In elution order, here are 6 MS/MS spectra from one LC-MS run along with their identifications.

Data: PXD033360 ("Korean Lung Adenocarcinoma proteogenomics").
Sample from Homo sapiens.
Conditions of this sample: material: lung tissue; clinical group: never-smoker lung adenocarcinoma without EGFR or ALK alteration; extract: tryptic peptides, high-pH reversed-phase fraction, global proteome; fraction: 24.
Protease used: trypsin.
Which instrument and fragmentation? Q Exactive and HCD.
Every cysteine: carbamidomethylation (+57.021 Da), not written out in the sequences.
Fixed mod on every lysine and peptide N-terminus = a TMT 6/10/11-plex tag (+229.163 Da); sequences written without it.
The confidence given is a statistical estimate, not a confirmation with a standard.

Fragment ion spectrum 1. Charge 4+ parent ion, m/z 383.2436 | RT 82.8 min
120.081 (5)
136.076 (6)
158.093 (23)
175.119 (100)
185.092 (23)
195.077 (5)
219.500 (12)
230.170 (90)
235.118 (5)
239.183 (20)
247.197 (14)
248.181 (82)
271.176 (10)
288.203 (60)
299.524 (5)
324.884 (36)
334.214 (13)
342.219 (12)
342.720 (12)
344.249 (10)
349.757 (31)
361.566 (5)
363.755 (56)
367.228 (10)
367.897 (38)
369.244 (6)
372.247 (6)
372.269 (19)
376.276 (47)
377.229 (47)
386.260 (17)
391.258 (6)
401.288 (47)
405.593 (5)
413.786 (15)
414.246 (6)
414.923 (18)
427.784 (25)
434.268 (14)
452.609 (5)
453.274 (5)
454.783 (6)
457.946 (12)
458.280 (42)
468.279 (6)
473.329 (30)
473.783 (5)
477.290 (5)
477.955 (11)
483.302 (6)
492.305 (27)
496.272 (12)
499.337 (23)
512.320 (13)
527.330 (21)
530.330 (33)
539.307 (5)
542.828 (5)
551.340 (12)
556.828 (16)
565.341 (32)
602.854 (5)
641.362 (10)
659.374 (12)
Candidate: RKQEELLR
Confidence in the match: confident
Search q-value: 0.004; Precursor neutral mass: 1528.945 Da
Assignments:
175.119	y_1
288.203	y_2
401.288	y_3
530.330	y_4
659.374	y_5
372.269	b_2 2+
334.214	b_4 3+
565.341	b_5 2+
377.229	b_5 3+
414.923	b_6 3+
158.093	y_1-NH3
271.176	y_2-NH3
512.320	y_4-H2O
641.362	y_5-H2O
363.755	b_2-NH3 2+
427.784	b_3-NH3 2+
492.305	b_4-NH3 2+
556.828	b_5-NH3 2+
230.170	tag ion

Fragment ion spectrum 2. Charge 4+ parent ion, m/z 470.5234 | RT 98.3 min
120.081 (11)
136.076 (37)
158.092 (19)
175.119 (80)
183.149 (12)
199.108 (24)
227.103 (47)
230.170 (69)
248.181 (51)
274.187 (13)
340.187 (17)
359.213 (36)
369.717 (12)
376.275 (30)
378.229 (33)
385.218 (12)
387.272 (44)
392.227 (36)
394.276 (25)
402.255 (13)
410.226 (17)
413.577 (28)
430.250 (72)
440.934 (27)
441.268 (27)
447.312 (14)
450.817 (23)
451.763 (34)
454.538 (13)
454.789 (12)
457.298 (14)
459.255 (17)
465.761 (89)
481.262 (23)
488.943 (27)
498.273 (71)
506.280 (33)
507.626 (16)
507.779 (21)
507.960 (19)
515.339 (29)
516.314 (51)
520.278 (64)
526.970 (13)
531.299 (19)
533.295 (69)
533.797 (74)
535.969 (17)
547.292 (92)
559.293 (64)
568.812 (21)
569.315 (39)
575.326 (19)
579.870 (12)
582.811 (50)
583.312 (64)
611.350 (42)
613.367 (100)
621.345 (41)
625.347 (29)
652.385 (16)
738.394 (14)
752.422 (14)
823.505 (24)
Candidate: EAEANRRPLPELVR
Confidence in the match: confident
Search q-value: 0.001; Precursor neutral mass: 1878.064 Da
Assignments:
175.119	y_1
274.187	y_2
387.272	y_3
516.314	y_4
613.367	y_5
823.505	y_7
440.934	y_11 3+
507.626	y_13 3+
359.213	b_1
430.250	b_2
559.293	b_3
385.218	b_8 3+
498.273	b_11 3+
535.969	b_12 3+
158.092	y_1-NH3
652.385	y_11-NH3 2+
752.422	y_13-NH3 2+
520.278	b_7-NH3 2+
625.347	b_9-NH3 2+
738.394	b_11-NH3 2+
402.255	a_2
531.299	a_3
340.187	int(LPE)
230.170	tag ion
441.268	y_11 3+ M+1
507.960	y_13 3+ M+1

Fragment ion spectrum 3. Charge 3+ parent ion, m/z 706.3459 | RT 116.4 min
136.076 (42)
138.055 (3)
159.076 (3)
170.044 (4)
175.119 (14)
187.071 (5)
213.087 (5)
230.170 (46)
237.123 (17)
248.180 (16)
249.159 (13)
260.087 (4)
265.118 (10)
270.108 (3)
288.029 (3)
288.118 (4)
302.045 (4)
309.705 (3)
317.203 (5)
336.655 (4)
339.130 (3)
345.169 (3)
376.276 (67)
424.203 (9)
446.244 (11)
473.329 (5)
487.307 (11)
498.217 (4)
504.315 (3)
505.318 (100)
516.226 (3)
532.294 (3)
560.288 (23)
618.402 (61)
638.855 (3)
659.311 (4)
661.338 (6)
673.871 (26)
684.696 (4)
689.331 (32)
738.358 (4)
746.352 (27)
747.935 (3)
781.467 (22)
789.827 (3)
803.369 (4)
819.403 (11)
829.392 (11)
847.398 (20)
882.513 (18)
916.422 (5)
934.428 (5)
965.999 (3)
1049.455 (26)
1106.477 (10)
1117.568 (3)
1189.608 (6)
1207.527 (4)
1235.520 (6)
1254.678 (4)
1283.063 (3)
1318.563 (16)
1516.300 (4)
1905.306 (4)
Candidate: SENEGTSDGETYIEK
Confidence in the match: confident
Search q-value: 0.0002; Precursor neutral mass: 2116.016 Da
Assignments:
376.276	y_1
505.318	y_2
618.402	y_3
309.705	y_3 2+
781.467	y_4
882.513	y_5
317.203	b_1
446.244	b_2
560.288	b_3
689.331	b_4
746.352	b_5
847.398	b_6
934.428	b_7
1049.455	b_8
1106.477	b_9
1235.520	b_10
487.307	y_2-H2O
829.392	b_6-H2O
916.422	b_7-H2O
1318.563	b_11-H2O
532.294	a_3
661.338	a_4
819.403	a_6
1207.527	a_10
159.076	int(GT)
187.071	int(EG)
237.123	int(TY-CO)
260.087	int(SDG)
265.118	int(TY)
270.108	int(EGT-H2O)
288.118	int(EGT)
136.076	Imm-Y
230.170	tag ion

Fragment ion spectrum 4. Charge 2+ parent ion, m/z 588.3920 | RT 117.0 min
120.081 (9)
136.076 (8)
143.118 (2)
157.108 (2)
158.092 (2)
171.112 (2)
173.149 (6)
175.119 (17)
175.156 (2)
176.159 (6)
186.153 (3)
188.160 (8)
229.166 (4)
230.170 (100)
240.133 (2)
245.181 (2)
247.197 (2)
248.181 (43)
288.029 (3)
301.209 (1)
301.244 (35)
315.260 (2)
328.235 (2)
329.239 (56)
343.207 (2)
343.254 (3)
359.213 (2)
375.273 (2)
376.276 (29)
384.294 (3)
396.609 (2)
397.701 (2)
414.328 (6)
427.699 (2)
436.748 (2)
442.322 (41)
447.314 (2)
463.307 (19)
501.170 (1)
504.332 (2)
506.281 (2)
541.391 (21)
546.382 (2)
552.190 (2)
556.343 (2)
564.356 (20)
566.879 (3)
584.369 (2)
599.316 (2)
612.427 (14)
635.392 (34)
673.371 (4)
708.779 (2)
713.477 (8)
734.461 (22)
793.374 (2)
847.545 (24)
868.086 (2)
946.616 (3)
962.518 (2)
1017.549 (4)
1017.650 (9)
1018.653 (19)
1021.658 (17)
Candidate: VIVATSK
Confidence in the match: confident
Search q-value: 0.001; Precursor neutral mass: 1174.769 Da
Assignments:
376.276	y_1
463.307	y_2
564.356	y_3
635.392	y_4
734.461	y_5
847.545	y_6
329.239	b_1
442.322	b_2
541.391	b_3
612.427	b_4
713.477	b_5
301.244	a_1
414.328	a_2
143.118	int(VA-CO)
171.112	int(VA)
230.170	tag ion

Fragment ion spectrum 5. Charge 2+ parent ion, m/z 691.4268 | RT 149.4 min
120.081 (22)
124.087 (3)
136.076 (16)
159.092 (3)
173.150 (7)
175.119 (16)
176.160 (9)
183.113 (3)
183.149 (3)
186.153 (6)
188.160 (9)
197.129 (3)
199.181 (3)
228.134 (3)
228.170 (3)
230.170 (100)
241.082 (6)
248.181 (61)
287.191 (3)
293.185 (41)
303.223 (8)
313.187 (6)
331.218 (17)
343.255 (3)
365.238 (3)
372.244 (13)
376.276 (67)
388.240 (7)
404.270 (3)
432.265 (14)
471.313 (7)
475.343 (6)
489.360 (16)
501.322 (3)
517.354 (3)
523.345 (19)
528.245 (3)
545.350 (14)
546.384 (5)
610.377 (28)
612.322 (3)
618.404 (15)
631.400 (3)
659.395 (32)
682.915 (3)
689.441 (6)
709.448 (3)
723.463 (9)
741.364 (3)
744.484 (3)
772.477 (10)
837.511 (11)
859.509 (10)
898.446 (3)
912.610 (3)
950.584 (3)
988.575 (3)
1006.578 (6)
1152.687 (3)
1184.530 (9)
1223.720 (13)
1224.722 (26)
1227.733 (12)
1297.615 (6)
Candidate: TTLNISFK
Confidence in the match: confident
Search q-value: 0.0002; Precursor neutral mass: 1380.839 Da
Assignments:
376.276	y_1
523.345	y_2
610.377	y_3
723.463	y_4
837.511	y_5
950.584	y_6
331.218	b_1
432.265	b_2
545.350	b_3
659.395	b_4
772.477	b_5
859.509	b_6
1006.578	b_7
988.575	b_7-H2O
303.223	a_1
404.270	a_2
517.354	a_3
631.400	a_4
744.484	a_5
682.915	precursor-NH3 2+
120.081	Imm-F
230.170	tag ion

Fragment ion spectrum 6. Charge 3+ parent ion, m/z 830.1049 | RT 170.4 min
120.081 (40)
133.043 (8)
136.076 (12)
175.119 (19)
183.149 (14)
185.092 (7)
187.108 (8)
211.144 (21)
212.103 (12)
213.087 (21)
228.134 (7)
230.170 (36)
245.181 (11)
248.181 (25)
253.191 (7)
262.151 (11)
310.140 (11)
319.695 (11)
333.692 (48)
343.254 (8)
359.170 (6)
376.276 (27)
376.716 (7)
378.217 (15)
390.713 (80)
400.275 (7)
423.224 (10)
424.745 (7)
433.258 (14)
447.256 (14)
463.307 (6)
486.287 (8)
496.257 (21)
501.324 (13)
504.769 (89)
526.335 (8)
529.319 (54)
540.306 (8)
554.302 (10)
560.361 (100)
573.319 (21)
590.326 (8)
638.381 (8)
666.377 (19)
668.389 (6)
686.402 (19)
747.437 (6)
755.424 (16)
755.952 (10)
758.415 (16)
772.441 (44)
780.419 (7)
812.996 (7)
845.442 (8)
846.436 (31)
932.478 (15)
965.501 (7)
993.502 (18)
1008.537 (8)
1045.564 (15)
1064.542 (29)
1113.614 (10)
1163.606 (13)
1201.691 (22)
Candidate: ANASICFAVPDPLMPDPSK
Confidence in the match: confident
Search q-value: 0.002; Precursor neutral mass: 2487.293 Da
Assignments:
376.276	y_1
463.307	y_2
560.361	y_3
772.441	y_5
1113.614	y_8
486.287	b_3
573.319	b_4
686.402	b_5
846.436	b_6
993.502	b_7
1064.542	b_8
1163.606	b_9
668.389	b_5-H2O
965.501	a_7
310.140	int(PDP)
423.224	int(PDPL)
120.081	Imm-F
133.043	Imm-C(cam)
230.170	tag ion